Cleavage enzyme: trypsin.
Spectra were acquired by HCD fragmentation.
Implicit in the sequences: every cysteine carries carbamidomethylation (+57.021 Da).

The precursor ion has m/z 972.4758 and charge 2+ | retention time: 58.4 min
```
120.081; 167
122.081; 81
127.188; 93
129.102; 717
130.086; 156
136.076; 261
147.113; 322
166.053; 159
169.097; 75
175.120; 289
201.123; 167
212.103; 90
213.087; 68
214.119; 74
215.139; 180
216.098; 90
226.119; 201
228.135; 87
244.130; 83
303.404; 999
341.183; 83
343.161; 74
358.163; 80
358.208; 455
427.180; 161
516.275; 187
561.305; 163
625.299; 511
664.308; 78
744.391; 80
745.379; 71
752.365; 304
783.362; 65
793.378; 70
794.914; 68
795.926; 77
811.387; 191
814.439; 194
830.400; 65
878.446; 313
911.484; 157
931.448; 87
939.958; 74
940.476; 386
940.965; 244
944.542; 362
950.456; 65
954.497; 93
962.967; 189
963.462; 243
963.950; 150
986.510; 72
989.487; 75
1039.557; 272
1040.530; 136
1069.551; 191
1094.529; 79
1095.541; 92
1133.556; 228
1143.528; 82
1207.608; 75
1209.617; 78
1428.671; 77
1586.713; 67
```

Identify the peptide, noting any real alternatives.
(-17.03)-QEDVDKIM(+15.99)LELDGTPNK
Match probability: 90%
Alternative assignments: n/a

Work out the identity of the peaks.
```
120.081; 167 unknown
122.081; 81 unknown
127.188; 93 unknown
129.102; 717 y1-H2O
130.086; 156 y1-NH3
136.076; 261 unknown
147.113; 322 y1
166.053; 159 unknown
169.097; 75 unknown
175.120; 289 unknown
201.123; 167 unknown
212.103; 90 unknown
213.087; 68 a2
214.119; 74 unknown
215.139; 180 unknown
216.098; 90 unknown
226.119; 201 unknown
228.135; 87 unknown
244.130; 83 y2-NH3
303.404; 999 unknown
341.183; 83 y3-NH3
343.161; 74 unknown
358.163; 80 ELD internal
358.208; 455 y3
427.180; 161 unknown
516.275; 187 y5
561.305; 163 unknown
625.299; 511 unknown
664.308; 78 unknown
744.391; 80 y7
745.379; 71 y13^2+
752.365; 304 unknown
783.362; 65 unknown
793.378; 70 b7-H2O
794.914; 68 y14^2+
795.926; 77 unknown
811.387; 191 b7
814.439; 194 unknown
830.400; 65 unknown
878.446; 313 unknown
911.484; 157 unknown
931.448; 87 unknown
939.958; 74 unknown
940.476; 386 unknown
940.965; 244 unknown
944.542; 362 unknown
950.456; 65 unknown
954.497; 93 unknown
962.967; 189 unknown
963.462; 243 parent-H2O^2+
963.950; 150 parent-NH3^2+
986.510; 72 y9
989.487; 75 unknown
1039.557; 272 unknown
1040.530; 136 unknown
1069.551; 191 y10-CH4SO
1094.529; 79 unknown
1095.541; 92 unknown
1133.556; 228 y10
1143.528; 82 unknown
1207.608; 75 unknown
1209.617; 78 unknown
1428.671; 77 b12
1586.713; 67 b14
```